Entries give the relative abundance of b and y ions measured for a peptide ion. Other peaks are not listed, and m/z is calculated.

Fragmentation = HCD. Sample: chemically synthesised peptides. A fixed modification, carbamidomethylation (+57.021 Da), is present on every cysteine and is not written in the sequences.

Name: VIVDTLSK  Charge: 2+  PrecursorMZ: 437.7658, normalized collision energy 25
  [147.1128,1] "y1"
  [213.1598,24] "b2"
  [234.1448,4] "y2"
  [312.2282,1] "b3"
  [331.6896,1] "y6++"
  [347.2289,1] "y3"
  [388.2316,2] "y7++"
  [427.2551,1] "b4"
  [448.2766,6] "y4"
  [563.3035,12] "y5"
  [662.3719,100] "y6"
  [775.4560,14] "y7"

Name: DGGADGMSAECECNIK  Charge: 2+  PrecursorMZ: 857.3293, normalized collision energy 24
  [147.1128,11] "y1"
  [173.0557,1] "b2"
  [230.0771,19] "b3"
  [260.1969,4] "y2"
  [301.1143,16] "b4"
  [374.2398,8] "y3"
  [416.1412,23] "b5"
  [473.1627,8] "b6"
  [534.2704,13] "y4"
  [555.7313,1] "y9++"
  [604.2031,27] "b7"
  [649.7623,1] "y11++"
  [663.3130,11] "y5"
  [691.2352,11] "b8"
  [707.2758,8] "y12++"
  [742.7944,7] "y13++"
  [762.2723,8] "b9"
  [771.3051,7] "y14++"
  [799.8158,3] "y15++"
  [823.3437,34] "y6"
  [891.3149,11] "b10"
  [952.3863,42] "y7"
  [1023.4234,44] "y8"
  [1051.3456,2] "b11"
  [1110.4554,100] "y9"
  [1180.3882,1] "b12"
  [1241.4958,16] "y10"
  [1298.5173,30] "y11"
  [1413.5443,17] "y12"
  [1567.5458,3] "b15"

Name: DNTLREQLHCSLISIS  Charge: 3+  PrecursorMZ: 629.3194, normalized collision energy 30
  [106.0499,12] "y1"
  [110.0706,27] "H immonium"
  [219.1339,18] "y2"
  [230.0771,4] "b2"
  [554.2807,23] "b9++"
  [579.3028,14] "y10++"
  [634.2960,38] "b10++"
  [677.8121,100] "b11++"
  [734.3541,99] "b12++"
  [778.4167,5] "y13++"
  [790.8961,33] "b13++"
  [834.4121,42] "b14++"
  [857.4112,7] "b7"
  [970.4952,21] "b8"
  [1107.5542,21] "b9"
  [1157.5983,8] "y10"

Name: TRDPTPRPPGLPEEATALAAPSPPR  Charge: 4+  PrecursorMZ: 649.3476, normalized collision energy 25
  [175.1190,1] "y1"
  [228.6319,1] "y4++"
  [258.1561,1] "b2"
  [272.1717,1] "y2"
  [277.1583,28] "y5++"
  [286.1454,1] "b5++"
  [312.6768,5] "y6++"
  [369.2245,7] "y3"
  [373.1830,8] "b3"
  [404.7374,1] "y8++"
  [412.7223,1] "b7++"
  [429.2386,1] "b12+++"
  [456.2565,5] "y4"
  [472.2528,1] "b13+++"
  [515.2670,5] "b14+++"
  [538.9460,5] "b15+++"
  [553.3093,100] "y5"
  [571.2834,1] "b5"
  [572.6285,9] "b16+++"
  [594.8278,16] "b11++"
  [596.3076,4] "b17+++"
  [624.3464,28] "y6"
  [634.0023,3] "b18+++"
  [657.6813,2] "b19+++"
  [681.3604,1] "b20+++"
  [695.3835,26] "y7"
  [707.8755,8] "b13++"
  [772.3968,11] "b14++"
  [807.9153,11] "b15++"
  [824.4373,1] "b7"
  [837.4465,1] "y17++"
  [858.4392,8] "b16++"
  [879.5047,2] "y9"
  [893.9578,47] "b17++"
  [950.4998,8] "b18++"
  [980.5524,1] "y10"
  [986.0184,6] "b19++"
  [1021.5369,6] "b20++"

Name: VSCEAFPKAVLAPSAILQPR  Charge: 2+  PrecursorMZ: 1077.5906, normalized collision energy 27
  [272.1717,14] "y2"
  [400.2303,5] "y3"
  [476.1810,5] "b4"
  [513.3143,5] "y4"
  [547.2181,19] "b5"
  [626.3984,2] "y5"
  [694.2865,31] "b6"
  [730.9510,42] "y14++"
  [791.3392,2] "b7"
  [804.4852,14] "y15++"
  [840.0038,11] "y16++"
  [881.5203,63] "y8"
  [904.5251,5] "y17++"
  [919.4342,3] "b8"
  [952.5574,34] "y9"
  [984.5404,8] "y18++"
  [990.4713,18] "b9"
  [1028.0564,3] "y19++"
  [1065.6415,45] "y10"
  [1089.5398,25] "b10"
  [1164.7100,27] "y11"
  [1202.6238,12] "b11"
  [1235.7471,28] "y12"
  [1273.6609,18] "b12"
  [1363.8420,7] "y13"
  [1460.8948,100] "y14"
  [1607.9631,8] "y15"
  [1679.0002,3] "y16"
  [1754.9509,3] "b17"
  [1883.0095,5] "b18"